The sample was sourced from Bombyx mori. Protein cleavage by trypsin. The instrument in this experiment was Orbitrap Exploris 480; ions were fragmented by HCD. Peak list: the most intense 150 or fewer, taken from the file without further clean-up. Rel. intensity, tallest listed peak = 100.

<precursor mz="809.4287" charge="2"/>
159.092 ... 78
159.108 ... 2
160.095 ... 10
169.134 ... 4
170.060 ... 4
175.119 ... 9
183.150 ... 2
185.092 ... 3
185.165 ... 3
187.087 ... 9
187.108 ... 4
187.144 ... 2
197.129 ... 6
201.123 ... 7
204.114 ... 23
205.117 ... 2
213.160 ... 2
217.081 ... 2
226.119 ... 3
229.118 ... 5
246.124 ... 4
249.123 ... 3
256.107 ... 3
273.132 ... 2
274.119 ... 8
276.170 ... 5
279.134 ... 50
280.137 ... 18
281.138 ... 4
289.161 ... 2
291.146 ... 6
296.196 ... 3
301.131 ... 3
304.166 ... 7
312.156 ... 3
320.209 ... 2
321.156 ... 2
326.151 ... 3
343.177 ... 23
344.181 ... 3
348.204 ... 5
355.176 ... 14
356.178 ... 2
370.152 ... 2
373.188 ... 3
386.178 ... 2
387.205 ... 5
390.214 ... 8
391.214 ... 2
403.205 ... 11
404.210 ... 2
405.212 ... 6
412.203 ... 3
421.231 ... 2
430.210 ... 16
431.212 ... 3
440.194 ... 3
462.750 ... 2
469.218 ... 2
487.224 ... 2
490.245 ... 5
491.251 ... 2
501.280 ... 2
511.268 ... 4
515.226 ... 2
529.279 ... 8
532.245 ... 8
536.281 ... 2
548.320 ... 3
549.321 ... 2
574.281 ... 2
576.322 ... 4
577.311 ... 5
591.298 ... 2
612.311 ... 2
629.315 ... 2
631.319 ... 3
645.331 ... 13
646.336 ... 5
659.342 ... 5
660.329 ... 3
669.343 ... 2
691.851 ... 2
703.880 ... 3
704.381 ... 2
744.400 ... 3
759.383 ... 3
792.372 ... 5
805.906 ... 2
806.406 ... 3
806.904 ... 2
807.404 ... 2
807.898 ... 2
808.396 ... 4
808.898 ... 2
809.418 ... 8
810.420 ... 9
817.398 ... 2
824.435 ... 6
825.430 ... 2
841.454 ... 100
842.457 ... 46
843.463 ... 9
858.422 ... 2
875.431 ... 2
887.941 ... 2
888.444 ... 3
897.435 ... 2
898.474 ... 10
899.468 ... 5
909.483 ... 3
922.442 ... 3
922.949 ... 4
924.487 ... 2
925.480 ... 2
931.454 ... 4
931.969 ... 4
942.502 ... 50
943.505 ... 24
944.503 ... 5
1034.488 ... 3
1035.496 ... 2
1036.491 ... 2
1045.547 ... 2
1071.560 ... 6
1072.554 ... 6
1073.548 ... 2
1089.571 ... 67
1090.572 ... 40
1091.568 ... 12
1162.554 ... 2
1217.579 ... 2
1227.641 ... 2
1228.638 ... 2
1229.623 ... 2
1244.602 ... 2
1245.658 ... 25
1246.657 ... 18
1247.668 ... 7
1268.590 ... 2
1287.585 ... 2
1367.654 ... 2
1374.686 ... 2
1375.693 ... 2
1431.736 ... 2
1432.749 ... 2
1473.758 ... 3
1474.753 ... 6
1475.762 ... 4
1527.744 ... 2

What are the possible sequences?
VSWK[Formyl]FTPVLENNR, probability 90%

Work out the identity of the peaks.
159.09: immonium W
160.10: immonium W isotope
169.13: int PV-CO
175.12: y1
185.17: int VL-CO
187.11: b2
197.13: int PV
213.16: int VL
246.12: int SW-CO
249.12: int FT
256.11: int SW-H2O
274.12: int SW
276.17: int K[Formyl]F-CO
289.16: y2
304.17: int K[Formyl]F
343.18: int WK[Formyl]
344.18: int WK[Formyl] isotope
355.18: b3-H2O
356.18: b3-H2O isotope
373.19: b3
386.18: y3-NH3
387.21: int K[Formyl]FT-H2O
403.21: y3
404.21: y3 isotope
405.21: int K[Formyl]FT
421.23: y7 2+
430.21: int SWK[Formyl]
431.21: int SWK[Formyl] isotope
462.75: y8-H2O 2+
490.25: int WK[Formyl]F
491.25: int WK[Formyl]F isotope
501.28: a4
511.27: b4-H2O
515.23: y4-NH3
529.28: b4
532.25: y4
536.28: y9-H2O 2+
591.30: int WK[Formyl]FT
645.33: y5
646.34: y5 isotope
744.40: y6
759.38: b6-H2O
824.44: y7-NH3
841.45: y7
842.46: y7 isotope
843.46: y7 2nd isotope
924.49: y8-H2O
942.50: y8
943.51: y8 isotope
944.50: y8 2nd isotope
1071.56: y9-H2O
1072.55: y9-NH3
1073.55: y9-NH3 isotope
1089.57: y9
1090.57: y9 isotope
1091.57: y9 2nd isotope
1227.64: y10-H2O
1228.64: y10-NH3
1245.66: y10
1246.66: y10 isotope
1247.67: y10 2nd isotope
1431.74: y11
1432.75: y11 isotope

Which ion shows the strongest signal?
The ion at m/z 841.454 is y7, corresponding to the last 7 residues (PVLENNR), charge 1+.

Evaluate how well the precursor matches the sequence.
The calculated value is m/z 809.4228, and the resulting error is +7.3 ppm.

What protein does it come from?
Low molecular mass lipoprotein PBMHP-6 (P09334), residues 144 to 156; the same sequence is also encoded elsewhere (other genes: 2).

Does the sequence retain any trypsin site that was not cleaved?
It has none.